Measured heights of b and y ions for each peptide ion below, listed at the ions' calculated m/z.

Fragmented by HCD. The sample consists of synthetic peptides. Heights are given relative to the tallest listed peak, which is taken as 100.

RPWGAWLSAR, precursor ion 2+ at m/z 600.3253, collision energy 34
175.12 100 y1
246.16 12 y2
254.16 3 b2
284.65 3 b5²⁺
377.69 3 b6²⁺
434.23 4 b7²⁺
446.27 4 y4
497.26 4 b4
522.27 10 y9²⁺
568.30 13 b5
754.38 21 b6
760.41 23 y7
867.46 14 b7
946.49 23 y8
954.49 11 b8
1025.53 15 b9
1043.54 72 y9

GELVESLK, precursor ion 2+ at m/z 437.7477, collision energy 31
147.11 48 y1
187.07 78 b2
238.64 1 y4²⁺
260.20 14 y2
288.17 9 y5²⁺
300.16 19 b3
344.72 8 y6²⁺
347.23 28 y3
399.22 3 b4
476.27 56 y4
575.34 71 y5
615.30 1 b6
688.42 100 y6

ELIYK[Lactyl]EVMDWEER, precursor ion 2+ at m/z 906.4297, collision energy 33
175.12 39 y1
243.13 87 b2
304.16 18 y2
356.22 18 b3
433.20 13 y3
619.28 59 y4
734.31 25 y5
865.35 55 y6
964.42 73 y7
1093.46 100 y8
1293.58 72 y9
1456.64 72 y10
1569.73 14 y11

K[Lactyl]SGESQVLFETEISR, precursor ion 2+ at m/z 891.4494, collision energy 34
175.12 61 y1
262.15 35 y2
288.16 30 b2
345.18 24 b3
375.24 16 y3
474.22 15 b4
504.28 13 y4
561.25 5 b5
605.33 28 y5
689.31 4 b6
734.37 31 y6
788.38 5 b7
791.39 11 y14²⁺
881.44 63 y7
994.52 100 y8
1093.59 48 y9
1221.65 19 y10
1308.68 46 y11
1437.72 8 y12
1494.74 36 y13
1581.78 25 y14

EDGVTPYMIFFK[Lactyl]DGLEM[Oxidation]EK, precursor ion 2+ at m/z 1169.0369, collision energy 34
147.11 22 y1
245.08 25 b2
276.16 19 y2
302.10 91 b3
401.17 27 b4
423.19 59 y3
502.21 20 b5
552.23 28 y4
665.32 13 y5
722.34 86 y6
837.37 62 y7
893.37 8 b8
1037.48 65 y8
1184.55 56 y9
1331.62 100 y10
1444.70 37 y11
1575.74 13 y12
1738.81 10 y13
1835.86 29 y14

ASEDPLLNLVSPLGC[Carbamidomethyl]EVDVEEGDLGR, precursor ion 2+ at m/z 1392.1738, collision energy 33
159.08 3 b2
175.12 8 y1
232.14 7 y2
345.22 51 y3
403.15 11 b4
500.20 9 b5
517.27 21 y5
613.28 27 b6
646.32 17 y6
726.37 30 b7
775.36 22 y7
840.41 19 b8
874.43 45 y8
953.49 26 b9
989.45 14 y9
1052.56 12 b10
1088.52 13 y10
1139.59 6 b11
1217.56 8 y11
1377.60 8 y12
1434.62 22 y13
1547.70 6 y14
1644.75 87 y15
1731.79 100 y16
1830.85 40 y17
1943.94 12 y18

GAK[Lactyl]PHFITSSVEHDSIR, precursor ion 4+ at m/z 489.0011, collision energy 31
129.07 41 b2
175.12 25 y1
282.15 5 b5²⁺
288.20 6 y2
314.16 52 y5²⁺
329.18 51 b3
343.84 1 y9³⁺
355.68 11 b6²⁺
375.24 26 y3
378.69 9 y6²⁺
412.23 5 b7²⁺
426.23 2 b4
428.22 9 y7²⁺
471.74 19 y8²⁺
490.26 100 y4
506.27 9 b9²⁺
509.92 45 y13³⁺
515.25 21 y9²⁺
542.27 57 y14³⁺
549.78 1 b10²⁺
563.29 13 b5
565.78 45 y10²⁺
608.98 26 y15³⁺
622.32 17 y11²⁺
627.32 38 y5
632.66 2 y16³⁺
695.85 28 y12²⁺
710.36 5 b6
756.36 30 y6
764.38 8 y13²⁺
812.91 3 y14²⁺
823.45 1 b7
833.40 1 b15²⁺
855.43 10 y7
942.46 11 y8
1011.53 1 b9
1029.50 8 y9
1130.54 16 y10
1243.63 3 y11
1390.70 2 y12

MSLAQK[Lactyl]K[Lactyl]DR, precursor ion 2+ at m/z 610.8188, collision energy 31
175.12 59 y1
219.08 96 b2
290.15 40 y2
332.16 37 b3
345.69 2 y4²⁺
403.20 14 b4
409.72 7 y5²⁺
445.24 13 y6²⁺
490.26 66 y3
501.78 6 y7²⁺
523.76 1 b8²⁺
531.26 4 b5
545.30 3 y8²⁺
690.38 77 y4
731.38 2 b6
818.44 81 y5
889.47 100 y6
1002.56 17 y7
1089.59 21 y8

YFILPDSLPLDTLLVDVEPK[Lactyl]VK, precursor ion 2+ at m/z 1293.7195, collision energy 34
147.11 4 y1
246.18 3 y2
311.14 100 b2
424.22 21 b3
446.30 4 y3
537.31 2 b4
543.35 52 y4
672.39 5 y5
771.46 7 y6
886.49 13 y7
985.56 6 y8
1098.64 5 y9
1312.77 3 y11
1427.80 2 y12
1637.94 9 y14